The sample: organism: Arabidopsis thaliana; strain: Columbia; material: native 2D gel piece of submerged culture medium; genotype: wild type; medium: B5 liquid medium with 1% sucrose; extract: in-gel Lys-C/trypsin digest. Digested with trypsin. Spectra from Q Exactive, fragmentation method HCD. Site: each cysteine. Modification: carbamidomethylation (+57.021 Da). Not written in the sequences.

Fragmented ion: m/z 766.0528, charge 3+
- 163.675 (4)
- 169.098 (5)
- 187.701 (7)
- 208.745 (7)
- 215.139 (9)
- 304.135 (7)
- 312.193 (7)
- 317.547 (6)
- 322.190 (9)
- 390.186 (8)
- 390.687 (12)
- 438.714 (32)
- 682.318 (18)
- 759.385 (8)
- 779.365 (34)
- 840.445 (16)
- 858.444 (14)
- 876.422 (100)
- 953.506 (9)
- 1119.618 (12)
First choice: VGTTLATDVLQSSFPPSSGEFR
Confidence: 0.90
Molecular formula: C101H158N26O35
Monoisotopic mass: 2295.1383 Da
Error: -0.7 ppm
Cleavages seen: 6 of 21
Peak identities:
- 163.675 (4) n/a
- 169.098 (5) n/a
- 187.701 (7) n/a
- 208.745 (7) n/a
- 215.139 (9) internal TL
- 304.135 (7) n/a
- 312.193 (7) n/a
- 317.547 (6) n/a
- 322.190 (9) y2
- 390.186 (8) y7^2+
- 390.687 (12) n/a
- 438.714 (32) y8^2+
- 682.318 (18) y6
- 759.385 (8) b8
- 779.365 (34) y7
- 840.445 (16) b9-H2O
- 858.444 (14) b9
- 876.422 (100) y8
- 953.506 (9) n/a
- 1119.618 (12) n/a